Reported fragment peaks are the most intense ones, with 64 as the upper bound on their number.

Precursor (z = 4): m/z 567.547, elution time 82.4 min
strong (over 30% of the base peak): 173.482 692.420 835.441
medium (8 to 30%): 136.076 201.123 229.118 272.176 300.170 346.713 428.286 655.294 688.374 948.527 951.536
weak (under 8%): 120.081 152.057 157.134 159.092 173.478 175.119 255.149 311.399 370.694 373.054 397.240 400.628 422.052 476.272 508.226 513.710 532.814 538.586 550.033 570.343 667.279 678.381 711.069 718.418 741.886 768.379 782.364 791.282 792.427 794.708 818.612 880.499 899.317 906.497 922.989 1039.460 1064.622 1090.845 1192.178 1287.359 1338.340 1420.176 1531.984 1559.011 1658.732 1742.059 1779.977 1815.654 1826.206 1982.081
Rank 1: GNHAQFIQSGYIASTPGLHLR
Match confidence: 90%
Could also be: -
Modifications: none
Molecular formula: C101H155N31O29
Calculated monoisotopic mass: 2266.1607 Da
Source protein: Macrocin O-methyltransferase (CHLRE_09g417350v5, A0A2K3DG47)
Protein positions: 3-23
Organism: Chlamydomonas reinhardtii
Cleavage: one end was not made by the enzyme
Interpreted peaks: {"y6": 692.420, "y6++": 346.713, "b6": 655.294, "immonium Y": 136.076, "y9": 951.536, "immonium F": 120.081, "y8": 880.499, "b7": 768.379, "b5": 508.226, "y10": 1064.622, "y1": 175.119, "y14-NH3++": 741.886, "y10++": 532.814, "y9++": 476.272, "y7++": 397.240}

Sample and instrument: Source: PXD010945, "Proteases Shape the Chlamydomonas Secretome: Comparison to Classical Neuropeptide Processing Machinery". organism=Chlamydomonas reinhardtii. Digestion: trypsin. Run on Orbitrap Fusion, fragmented with HCD.